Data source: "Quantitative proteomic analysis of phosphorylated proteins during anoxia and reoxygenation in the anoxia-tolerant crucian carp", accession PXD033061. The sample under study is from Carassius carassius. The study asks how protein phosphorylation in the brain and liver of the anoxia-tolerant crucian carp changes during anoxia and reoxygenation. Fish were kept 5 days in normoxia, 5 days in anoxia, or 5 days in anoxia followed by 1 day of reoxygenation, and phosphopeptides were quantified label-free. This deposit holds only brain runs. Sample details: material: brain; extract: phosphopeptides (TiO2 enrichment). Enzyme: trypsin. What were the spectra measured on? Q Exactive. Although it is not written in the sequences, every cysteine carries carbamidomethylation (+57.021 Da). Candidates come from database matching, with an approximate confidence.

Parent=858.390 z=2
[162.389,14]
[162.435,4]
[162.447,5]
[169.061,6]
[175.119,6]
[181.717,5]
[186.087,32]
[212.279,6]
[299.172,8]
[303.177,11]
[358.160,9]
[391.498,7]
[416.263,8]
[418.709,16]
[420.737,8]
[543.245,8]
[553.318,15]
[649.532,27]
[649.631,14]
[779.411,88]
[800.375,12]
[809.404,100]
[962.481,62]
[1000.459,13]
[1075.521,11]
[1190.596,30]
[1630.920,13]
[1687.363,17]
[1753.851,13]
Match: GQLEDINS[Phospho]PEHIQR
Certainty: confident
PTMs: phosphorylation on S8
Cleavages seen: 8 of 13
Protein match: Gamma-aminobutyric acid type B receptor subunit 2 (LOC113091598, A0A6P6NWX3)
Protein positions: 761-774
Peak identities: b2-17 at 169.061, y1 at 175.119, b2 at 186.087, b3 at 299.172, y2 at 303.177, internal LED at 358.160, y3 at 416.263, b5 at 543.245, y4 at 553.318, y6 at 779.411, precursor-98^2 at 809.404, y8-98 at 962.481, y10-98 at 1190.596